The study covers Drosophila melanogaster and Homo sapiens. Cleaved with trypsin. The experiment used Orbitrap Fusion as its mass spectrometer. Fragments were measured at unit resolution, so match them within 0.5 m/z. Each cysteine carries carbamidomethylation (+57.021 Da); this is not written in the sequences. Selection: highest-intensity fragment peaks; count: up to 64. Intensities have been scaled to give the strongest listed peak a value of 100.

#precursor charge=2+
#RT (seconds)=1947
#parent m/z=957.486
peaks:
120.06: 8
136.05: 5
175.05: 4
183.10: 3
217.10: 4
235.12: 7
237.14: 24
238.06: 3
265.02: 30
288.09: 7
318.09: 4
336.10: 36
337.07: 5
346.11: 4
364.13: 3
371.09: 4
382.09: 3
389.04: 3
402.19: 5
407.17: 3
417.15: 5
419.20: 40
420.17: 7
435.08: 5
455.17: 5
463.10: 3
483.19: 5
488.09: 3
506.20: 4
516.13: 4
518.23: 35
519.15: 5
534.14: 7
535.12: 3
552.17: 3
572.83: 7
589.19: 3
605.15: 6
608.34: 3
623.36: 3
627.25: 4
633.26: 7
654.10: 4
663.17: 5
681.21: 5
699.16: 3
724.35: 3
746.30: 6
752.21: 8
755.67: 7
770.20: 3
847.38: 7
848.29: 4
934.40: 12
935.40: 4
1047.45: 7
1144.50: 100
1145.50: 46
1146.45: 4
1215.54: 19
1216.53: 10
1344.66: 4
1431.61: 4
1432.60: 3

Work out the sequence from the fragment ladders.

Precursor m/z 957.486, charge 2+, neutral mass 1912.957 Da.

The y ions, taken from the C-terminus, build up from water plus a proton (19.018):
y1 175.05: +156.03 = R
y3 419.20: +244.15 = a mass that would fit D + E, or F + P, or L/I + M, or M(+15.99) + P
y4 518.23: +99.03 = V
y5 633.26: +115.03 = D
y6 746.30: +113.04 = L/I
y7 847.38: +101.08 = T
y8 934.40: +87.02 = S
y9 1047.45: +113.05 = L/I
y10 1144.50: +97.05 = P
y11 1215.54: +71.04 = A
y12 1344.66: +129.12 = E
y13 1431.61: +86.95 = S
Spacing between the final y ion and MH+: 482.35 = residues not identified by this step

Starting from a proton (1.007), the b series reads from the N-terminus:
b2 265.02: +264.01 = a mass that would fit T + Y
b3 336.10: +71.08 = A
b4 483.19: +147.09 = F
b6 699.16: +215.97 = a mass that would fit D + T, or E + S
b7 770.20: +71.04 = A

Reading, N- to C-terminus: <gap 264.01>AFSEAPLSTLDV<gap 244.15>R (unresolved stretches are given as masses). Each L may be isoleucine.

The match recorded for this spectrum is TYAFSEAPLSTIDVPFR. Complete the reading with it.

- TY: calculated 264.111, observed 264.01
- PF: calculated 244.121, observed 244.15
Calculated mass 1912.957 Da; observed 1912.957 Da.

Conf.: secure
Fragment ions:
* 1144.50 = y10
* 1145.50 = y10 iso1
* 419.20 = y3
* 336.10 = b3
* 518.23 = y4
* 265.02 = b2
* 237.14 = a2
* 1215.54 = y11
* 934.40 = y8
* 1216.53 = y11 iso1
* 752.21 = b7-18
* 120.06 = immonium F
* 420.17 = y3 iso1
* 633.26 = y5
* 572.83 = y10^2
* 847.38 = y7
* 1047.45 = y9
* 746.30 = y6
* 519.15 = y4 iso1
* 136.05 = immonium Y
* 402.19 = y3-17
* 455.17 = a4
* 681.21 = b6-18
* 483.19 = b4
* 175.05 = y1
* 935.40 = y8 iso1
* 1344.66 = y12
* 318.09 = b3-18
* 848.29 = y7 iso1
* 1431.61 = y13
* 552.17 = b5-18
* 770.20 = b7
* 699.16 = b6
* 1432.60 = y13 iso1
* 608.34 = y11^2